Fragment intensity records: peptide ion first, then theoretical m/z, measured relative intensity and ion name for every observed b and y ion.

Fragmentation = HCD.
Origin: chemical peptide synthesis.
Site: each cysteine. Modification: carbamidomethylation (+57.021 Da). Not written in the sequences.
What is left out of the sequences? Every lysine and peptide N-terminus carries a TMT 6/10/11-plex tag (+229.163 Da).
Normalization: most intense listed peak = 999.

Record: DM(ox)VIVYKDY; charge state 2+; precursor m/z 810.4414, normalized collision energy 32
817.429   999 = y4
916.498   883 = y5
345.197   666 = b1
719.904   666 = b8(2+)
1029.582   666 = y6
803.453   594 = b5
654.366   478 = y3
1128.650   376 = y7
704.385   362 = b4
492.233   232 = b2
591.301   232 = b3
662.391   203 = b7(2+)
966.517   145 = b6
1275.686   72 = y8

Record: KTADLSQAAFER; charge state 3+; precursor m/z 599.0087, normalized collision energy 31
437.774   999 = b4(2+)
175.119   333 = y1
637.379   333 = b8(2+)
672.898   333 = b9(2+)
921.479   333 = y8
601.861   222 = b7(2+)
810.953   222 = b11(2+)
494.316   111 = b5(2+)
537.832   111 = b6(2+)
808.395   111 = y7

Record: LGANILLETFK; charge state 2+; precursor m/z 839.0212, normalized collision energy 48
585.356   999 = b4
400.276   400 = b2
471.313   370 = b3
698.440   360 = b5
343.254   310 = b1
376.276   250 = y1
811.524   200 = b6
624.392   140 = y3
523.344   130 = y2
753.434   60 = y4
924.608   50 = b7
866.518   30 = y5
1053.651   30 = b8
979.603   20 = y6

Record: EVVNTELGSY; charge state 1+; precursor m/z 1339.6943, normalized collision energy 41
359.213   999 = b1
458.281   589 = b2
557.350   260 = b3
671.393   250 = b4
772.440   70 = b5
901.483   50 = b6
182.081   10 = y1

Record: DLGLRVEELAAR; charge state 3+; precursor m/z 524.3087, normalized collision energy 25
613.864   999 = y11(2+)
345.197   500 = b1
698.904   470 = b11(2+)
663.385   360 = b10(2+)
571.324   290 = b8(2+)
175.119   250 = y1
506.803   200 = b7(2+)
392.748   180 = b5(2+)
430.277   170 = y4
559.320   170 = y5
787.431   140 = y7
627.866   120 = b9(2+)
628.387   120 = b4
515.303   100 = b3
688.362   100 = y6
557.322   70 = y10(2+)
317.193   40 = y3
246.156   30 = y2
458.281   30 = b2
442.282   20 = b6(2+)

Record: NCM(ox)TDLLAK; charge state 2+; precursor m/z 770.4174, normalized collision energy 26
673.481   999 = y4
867.354   689 = b5
376.276   629 = y1
447.313   579 = y2
788.508   320 = y5
344.213   290 = b1
1093.522   270 = b7
1164.559   230 = b8
560.397   220 = y3
651.279   190 = b3
980.438   190 = b6
504.244   180 = b2
889.556   130 = y6

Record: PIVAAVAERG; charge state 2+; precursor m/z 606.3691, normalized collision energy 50
610.413   999 = b4
539.375   829 = b3
440.307   729 = b2
681.450   569 = b5
232.140   519 = y2
327.223   180 = b1
432.220   140 = y4
531.289   110 = y5
602.326   110 = y6
673.363   110 = y7
772.431   100 = y8
361.183   90 = y3
780.518   80 = b6
885.515   50 = y9

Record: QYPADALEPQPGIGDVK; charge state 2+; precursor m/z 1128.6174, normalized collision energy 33
521.292   999 = b2
475.344   909 = y2
914.551   899 = y7
358.229   859 = b1
804.409   739 = b5
1139.662   699 = y9
1117.573   609 = b8
376.276   490 = y1
647.393   340 = y4
988.530   230 = b7
875.446   210 = b6
1342.684   140 = b10
689.382   120 = b4
1452.826   110 = y12
590.371   90 = y3
1268.705   70 = y10
760.477   50 = y5
817.498   50 = y6
1735.943   50 = y15
1381.789   40 = y11
618.345   30 = b3
950.007   30 = y16(2+)
868.475   20 = y15(2+)
1042.609   20 = y8
1214.625   20 = b9
1567.853   20 = y13
1609.842   20 = b13
1781.891   20 = b15
570.335   10 = y9(2+)
1899.006   10 = y16

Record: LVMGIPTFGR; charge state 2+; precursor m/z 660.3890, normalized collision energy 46
630.385   999 = b4
343.254   899 = b1
442.323   529 = b2
175.119   450 = y1
573.363   380 = b3
577.309   330 = y5
743.469   240 = b5
379.209   120 = y3
232.140   110 = y2
878.455   110 = y8
747.415   100 = y7
977.524   100 = y9
480.257   40 = y4
690.393   40 = y6
941.569   10 = b7